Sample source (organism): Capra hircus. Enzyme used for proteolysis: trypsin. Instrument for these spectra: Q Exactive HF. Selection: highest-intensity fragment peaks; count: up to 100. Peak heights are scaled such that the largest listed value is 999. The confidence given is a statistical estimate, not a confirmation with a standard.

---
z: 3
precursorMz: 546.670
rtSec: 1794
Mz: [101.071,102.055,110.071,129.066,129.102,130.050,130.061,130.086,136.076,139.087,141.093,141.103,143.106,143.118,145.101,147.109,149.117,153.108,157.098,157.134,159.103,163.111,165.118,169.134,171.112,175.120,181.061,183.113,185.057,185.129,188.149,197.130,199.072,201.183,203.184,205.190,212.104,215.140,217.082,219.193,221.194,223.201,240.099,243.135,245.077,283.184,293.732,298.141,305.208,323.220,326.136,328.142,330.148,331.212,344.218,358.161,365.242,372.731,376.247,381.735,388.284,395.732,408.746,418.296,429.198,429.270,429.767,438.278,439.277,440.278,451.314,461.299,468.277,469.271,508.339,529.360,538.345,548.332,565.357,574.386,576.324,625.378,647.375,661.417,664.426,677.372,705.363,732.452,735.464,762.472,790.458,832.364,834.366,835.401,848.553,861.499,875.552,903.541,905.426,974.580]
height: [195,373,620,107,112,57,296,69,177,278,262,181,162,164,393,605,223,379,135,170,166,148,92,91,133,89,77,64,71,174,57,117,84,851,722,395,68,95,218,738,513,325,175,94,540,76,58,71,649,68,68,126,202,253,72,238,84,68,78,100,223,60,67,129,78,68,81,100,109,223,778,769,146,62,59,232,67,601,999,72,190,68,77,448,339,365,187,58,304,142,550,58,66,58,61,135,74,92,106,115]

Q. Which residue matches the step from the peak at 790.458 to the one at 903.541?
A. The gap is 113.083, which matches leucine or isoleucine (L/I), residue mass 113.084.

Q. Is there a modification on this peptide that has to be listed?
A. Yes, it has an iTRAQ 8-plex tag on K2 and an iTRAQ 8-plex tag on K9.

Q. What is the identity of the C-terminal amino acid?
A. Lysine, i.e. K.

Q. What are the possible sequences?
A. LK(itraq8)DELAVNK(itraq8)
How sure: secure, 99%
Alternative assignments: none close

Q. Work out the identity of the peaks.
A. 102.06 E immonium | 283.18 y(2) 2+ | 331.21 b(3) 2+ | 358.16 internal DEL | 395.73 b(4) 2+ | 429.20 internal DELA | 451.31 y(1) | 529.36 b(2)-NH3 | 548.33 y(2)-NH3 | 565.36 y(2) | 661.42 b(3) | 664.43 y(3) | 677.37 internal K(itraq8)DE | 735.46 y(4) | 790.46 b(4) | 848.55 y(5) | 875.55 a(5) | 903.54 b(5) | 974.58 b(6)

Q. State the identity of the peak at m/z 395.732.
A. m/z 395.732 is b(4) 2+: the first 4 residues (LKDE), charge 2+.

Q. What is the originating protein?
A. B-cell receptor-associated protein (BCAP31, A0A452EDE0), residues 190 to 198.

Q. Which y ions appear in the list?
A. y1, y2, y3, y4 and y5.

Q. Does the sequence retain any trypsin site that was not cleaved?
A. 1, located after K2.